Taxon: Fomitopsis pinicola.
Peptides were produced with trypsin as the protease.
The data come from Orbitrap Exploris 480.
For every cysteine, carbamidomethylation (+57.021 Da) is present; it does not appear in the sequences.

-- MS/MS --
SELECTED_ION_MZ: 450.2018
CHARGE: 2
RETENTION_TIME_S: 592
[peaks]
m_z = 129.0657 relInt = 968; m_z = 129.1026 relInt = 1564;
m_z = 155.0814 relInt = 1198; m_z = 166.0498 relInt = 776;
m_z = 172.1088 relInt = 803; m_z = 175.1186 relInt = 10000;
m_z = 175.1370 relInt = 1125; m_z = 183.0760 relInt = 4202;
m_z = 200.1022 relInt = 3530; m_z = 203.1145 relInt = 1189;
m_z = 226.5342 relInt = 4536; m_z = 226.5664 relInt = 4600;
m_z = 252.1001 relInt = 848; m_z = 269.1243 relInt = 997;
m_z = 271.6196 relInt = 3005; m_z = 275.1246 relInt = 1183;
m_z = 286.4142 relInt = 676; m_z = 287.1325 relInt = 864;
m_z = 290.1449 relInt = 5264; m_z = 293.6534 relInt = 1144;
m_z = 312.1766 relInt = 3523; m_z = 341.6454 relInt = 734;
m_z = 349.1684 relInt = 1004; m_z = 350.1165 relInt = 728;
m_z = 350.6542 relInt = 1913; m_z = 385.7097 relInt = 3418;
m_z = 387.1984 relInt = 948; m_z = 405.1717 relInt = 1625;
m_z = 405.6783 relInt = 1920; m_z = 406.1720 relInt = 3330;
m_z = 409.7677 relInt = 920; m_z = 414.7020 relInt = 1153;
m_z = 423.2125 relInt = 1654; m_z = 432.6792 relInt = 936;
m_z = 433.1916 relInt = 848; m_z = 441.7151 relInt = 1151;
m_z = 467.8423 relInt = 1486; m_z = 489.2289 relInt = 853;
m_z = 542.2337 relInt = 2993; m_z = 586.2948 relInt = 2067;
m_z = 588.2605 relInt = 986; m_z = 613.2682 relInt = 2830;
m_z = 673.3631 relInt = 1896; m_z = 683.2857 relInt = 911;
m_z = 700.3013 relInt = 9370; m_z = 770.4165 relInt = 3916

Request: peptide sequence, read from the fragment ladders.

The neutral mass calculated from the precursor m/z 450.2018 and charge 2+ is 898.389 Da.

y ladder from the C-terminus, baseline water + proton = 19.018:
y1 175.1186: +156.1008 = R
y2 290.1449: +115.0263 = D
y3 405.1717: +115.0268 = D
y4 542.2337: +137.0620 = H
y5 613.2682: +71.0345 = A
y6 700.3013: +87.0331 = S
Remainder from the last y ion to MH+: 199.10 = maybe A + Q; order not shown

The b series is read from the N-terminus and starts from a proton (1.007):
b2 200.1022: +199.0949 = maybe A + Q; order not shown
b3 287.1325: +87.0303 = S

What the steps support is <199.0949>SAHDDR; they leave the rest open.

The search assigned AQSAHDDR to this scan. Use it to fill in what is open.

Gap 199.0949 -> AQ (199.096)
Peptide mass: 898.389 Da (calculated).

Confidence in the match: 0.99
Peak labels: 175.12 -> y1, 700.30 -> y6, 290.14 -> y2, 183.08 -> b2-NH3, 200.10 -> b2, 406.17 -> y7-NH3 2+, 271.62 -> y4 2+, 542.23 -> y4, 613.27 -> y5, 405.68 -> y7-H2O 2+, 350.65 -> y6 2+, 405.17 -> y3, 269.12 -> b3-H2O, 287.13 -> b3, 172.11 -> a2, 341.65 -> y6-H2O 2+